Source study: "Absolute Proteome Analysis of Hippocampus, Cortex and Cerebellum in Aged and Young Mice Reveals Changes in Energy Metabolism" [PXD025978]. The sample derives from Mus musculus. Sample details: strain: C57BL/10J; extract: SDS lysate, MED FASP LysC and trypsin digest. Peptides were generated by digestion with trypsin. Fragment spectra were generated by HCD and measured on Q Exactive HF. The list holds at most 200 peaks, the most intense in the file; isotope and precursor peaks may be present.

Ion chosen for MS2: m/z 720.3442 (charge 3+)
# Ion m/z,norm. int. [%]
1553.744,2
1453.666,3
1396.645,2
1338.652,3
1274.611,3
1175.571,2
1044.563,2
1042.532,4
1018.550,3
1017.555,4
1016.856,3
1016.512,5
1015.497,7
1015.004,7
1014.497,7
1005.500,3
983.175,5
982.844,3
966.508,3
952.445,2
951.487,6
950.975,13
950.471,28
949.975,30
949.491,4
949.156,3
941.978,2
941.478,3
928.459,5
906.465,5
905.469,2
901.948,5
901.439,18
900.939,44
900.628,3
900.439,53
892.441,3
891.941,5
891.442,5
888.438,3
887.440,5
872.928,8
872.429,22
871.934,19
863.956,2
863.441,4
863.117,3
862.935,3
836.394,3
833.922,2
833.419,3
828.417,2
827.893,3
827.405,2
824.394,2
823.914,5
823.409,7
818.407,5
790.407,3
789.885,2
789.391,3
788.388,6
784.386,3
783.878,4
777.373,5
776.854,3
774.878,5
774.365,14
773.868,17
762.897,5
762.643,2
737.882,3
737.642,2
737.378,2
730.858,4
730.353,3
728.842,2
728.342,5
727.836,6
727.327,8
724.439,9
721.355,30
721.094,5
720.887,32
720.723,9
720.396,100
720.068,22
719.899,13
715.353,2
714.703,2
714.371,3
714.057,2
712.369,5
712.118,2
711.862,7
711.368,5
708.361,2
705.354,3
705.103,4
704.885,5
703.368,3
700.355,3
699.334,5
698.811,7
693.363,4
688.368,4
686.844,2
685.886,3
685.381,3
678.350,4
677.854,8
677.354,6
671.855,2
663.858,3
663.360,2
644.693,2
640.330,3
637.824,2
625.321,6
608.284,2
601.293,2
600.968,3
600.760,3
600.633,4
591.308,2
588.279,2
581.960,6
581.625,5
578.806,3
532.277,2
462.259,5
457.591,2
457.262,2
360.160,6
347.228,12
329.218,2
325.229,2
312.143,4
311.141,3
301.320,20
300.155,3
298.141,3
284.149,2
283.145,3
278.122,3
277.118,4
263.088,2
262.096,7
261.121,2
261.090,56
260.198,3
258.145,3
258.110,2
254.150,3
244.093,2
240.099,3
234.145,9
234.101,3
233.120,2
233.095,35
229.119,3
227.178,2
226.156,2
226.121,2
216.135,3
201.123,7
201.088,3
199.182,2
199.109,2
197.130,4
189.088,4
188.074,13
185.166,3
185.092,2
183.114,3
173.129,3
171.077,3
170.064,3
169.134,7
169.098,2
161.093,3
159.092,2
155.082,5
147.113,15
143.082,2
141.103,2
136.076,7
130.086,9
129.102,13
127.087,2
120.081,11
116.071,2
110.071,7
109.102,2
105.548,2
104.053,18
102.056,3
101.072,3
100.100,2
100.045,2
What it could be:
  MEVGPVSSSRFGHYYDLSK | 99%
PTMs: none; Formula: C96H143N25O30S; Theoretical neutral mass: 2158.0153 Da; Precursor mass error: -2.1 ppm; Cleavages seen: 14 of 18; Precursor neutral mass: 2158.011 Da; Residues whose order the peaks leave open: S9-H13
Identified fragments: 102.056 Imm-E, 104.053 Imm-M, 110.071 Imm-H, 120.081 Imm-F, 127.087 int(GP-CO), 129.102 y1-H2O, 130.086 y1-NH3, 136.076 Imm-Y, 147.113 y1, 155.082 int(GP), 169.134 int(PV-CO), 173.129 int(LS-CO), 183.114 int(LS-H2O), 197.130 int(PV), 201.123 int(LS), 216.135 y2-H2O, 229.119 int(EV), 233.095 a2, 234.101 a2 M+1, 234.145 y2, 254.150 int(VGP), 261.090 b2, 262.096 b2 M+1, 329.218 y3-H2O, 347.228 y3, 360.160 b3, 462.259 y4, 600.633 y16^3, 600.968 y16^3 M+1, 625.321 y5, 686.844 y11^2, 730.353 y12^2, 730.858 y12^2 M+1, 773.868 y13^2, 774.365 y13^2 M+1, 788.388 y6, 789.391 y6 M+1, 823.409 y14^2, 823.914 y14^2 M+1, 862.935 y15-H2O^2, 863.441 y15-H2O^2 M+1, 871.934 y15^2, 872.429 y15^2 M+1, 872.928 y15^2 M+2, 891.442 y16-H2O^2, 891.941 y16-H2O^2 M+1, 892.441 y16-H2O^2 M+2, 900.439 y16^2, 900.939 y16^2 M+1, 901.439 y16^2 M+2, 901.948 y16^2 M+3, 949.975 y17^2, 950.471 y17^2 M+1, 950.975 y17^2 M+2, 1005.500 y18-H2O^2, 1014.497 y18^2, 1015.004 y18^2 M+1, 1015.497 y18^2 M+2